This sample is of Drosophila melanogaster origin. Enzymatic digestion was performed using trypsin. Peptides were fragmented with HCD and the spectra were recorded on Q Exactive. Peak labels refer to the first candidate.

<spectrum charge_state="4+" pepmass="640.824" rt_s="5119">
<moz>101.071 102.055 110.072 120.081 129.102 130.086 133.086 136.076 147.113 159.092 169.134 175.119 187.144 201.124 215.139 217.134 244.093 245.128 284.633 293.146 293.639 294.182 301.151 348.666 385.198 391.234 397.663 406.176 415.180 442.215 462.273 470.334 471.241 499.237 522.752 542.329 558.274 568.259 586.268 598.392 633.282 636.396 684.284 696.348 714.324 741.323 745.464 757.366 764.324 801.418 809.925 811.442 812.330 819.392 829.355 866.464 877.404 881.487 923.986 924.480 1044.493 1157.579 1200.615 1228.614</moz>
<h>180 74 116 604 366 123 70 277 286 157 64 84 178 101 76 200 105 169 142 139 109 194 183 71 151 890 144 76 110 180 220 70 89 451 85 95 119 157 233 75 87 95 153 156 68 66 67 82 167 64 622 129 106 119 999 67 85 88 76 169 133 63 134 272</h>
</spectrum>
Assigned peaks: 101.071 -> imm. Q, 120.081 -> imm. F, 129.102 -> y(1)-H2O+, 130.086 -> y(1)-NH3+, 147.113 -> y(1)+, 217.134 -> int PF-CO, 244.093 -> int QD, 245.128 -> int PF, 284.633 -> b(8)-H2O++, 293.639 -> b(8)++, 294.182 -> y(2)+, 348.666 -> b(9)-H2O++, 385.198 -> b(5)+, 391.234 -> y(3)+, 406.176 -> b(10)-H2O++, 415.180 -> b(10)++, 442.215 -> b(6)+, 462.273 -> y(4)+, 471.241 -> a(7)+, 499.237 -> b(7)+, 558.274 -> a(8)+, 568.259 -> b(8)-H2O+, 586.268 -> b(8)+, 696.348 -> int PMRPVD, 714.324 -> b(9)+, 801.418 -> y(14)-NH3++, 809.925 -> y(14)++, 812.330 -> b(10)-NH3+, 819.392 -> b(17)++, 829.355 -> b(10)+, 866.464 -> y(15)++, 923.986 -> y(16)++
Top hit: RGGGGGGSQDLPMRPVDFSNLAPFK (0.99)
Monoisotopic mass: 2559.2652 Da | Explained intensity: 67% | Organism: Drosophila melanogaster